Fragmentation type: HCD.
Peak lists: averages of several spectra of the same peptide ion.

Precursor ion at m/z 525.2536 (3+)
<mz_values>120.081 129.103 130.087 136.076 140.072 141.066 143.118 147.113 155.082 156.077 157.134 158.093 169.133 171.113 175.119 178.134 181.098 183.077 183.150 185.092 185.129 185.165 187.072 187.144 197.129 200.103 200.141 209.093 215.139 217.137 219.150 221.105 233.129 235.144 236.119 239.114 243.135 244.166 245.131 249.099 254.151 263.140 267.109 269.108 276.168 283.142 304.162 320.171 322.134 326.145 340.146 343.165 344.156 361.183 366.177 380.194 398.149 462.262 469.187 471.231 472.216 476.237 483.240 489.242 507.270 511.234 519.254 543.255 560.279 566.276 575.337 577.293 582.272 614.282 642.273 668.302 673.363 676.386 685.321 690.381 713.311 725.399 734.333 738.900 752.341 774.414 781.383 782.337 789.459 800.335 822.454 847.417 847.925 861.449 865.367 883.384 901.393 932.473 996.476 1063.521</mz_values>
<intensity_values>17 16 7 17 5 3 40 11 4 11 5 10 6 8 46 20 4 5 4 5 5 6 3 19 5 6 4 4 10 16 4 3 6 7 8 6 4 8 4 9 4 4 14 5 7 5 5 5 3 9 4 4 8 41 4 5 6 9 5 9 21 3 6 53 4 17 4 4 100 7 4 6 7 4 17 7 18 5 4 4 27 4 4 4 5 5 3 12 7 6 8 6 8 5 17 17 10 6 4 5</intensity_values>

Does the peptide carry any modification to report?
Nope.

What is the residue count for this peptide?
It contains 14 residues.

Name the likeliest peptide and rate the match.
MLEHMASTLAQGER
Estimated probability: 99%
Runners-up: nothing close

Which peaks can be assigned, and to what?
157.134 (LA-CO internal) | 158.093 (y(1)-NH3) | 175.119 (y(1)) | 181.098 (y(3)(2+)) | 185.129 (LA internal) | 187.072 (GE internal) | 187.144 (TL-CO internal) | 197.129 (TL-H2O internal) | 200.103 (AQ internal) | 215.139 (TL internal) | 217.137 (a(2)) | 236.119 (y(4)-H2O(2+)) | 239.114 (EH-CO internal) | 243.135 (LE internal) | 245.131 (b(2)) | 249.099 (EH-H2O internal) | 267.109 (EH internal) | 269.108 (HM internal) | 304.162 (y(2)) | 340.146 (HMA internal) | 344.156 (y(3)-NH3) | 361.183 (y(3)) | 380.194 (LEH internal) | 398.149 (EHM internal) | 469.187 (EHMA internal) | 471.231 (y(4)-H2O) | 472.216 (y(4)-NH3) | 483.240 (a(4)) | 489.242 (y(4)) | 511.234 (b(4)) | 519.254 (precursor-H2O(3+)) | 543.255 (b(10)(2+)) | 560.279 (y(5)) | 614.282 (a(5)) | 642.273 (b(5)) | 673.363 (y(6)) | 685.321 (a(6)) | 713.311 (b(6)) | 774.414 (y(7)) | 782.337 (b(7)-H2O) | 861.449 (y(8)) | 883.384 (b(8)-H2O) | 901.393 (b(8)) | 932.473 (y(9)) | 1063.521 (y(10))

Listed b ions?
b2, b4, b5, b6, b8 and b10.

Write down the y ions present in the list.
y1, y2, y3, y4, y5, y6, y7, y8, y9 and y10.

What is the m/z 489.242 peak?
m/z 489.242 is y(4): the last 4 residues (QGER), charge 1+.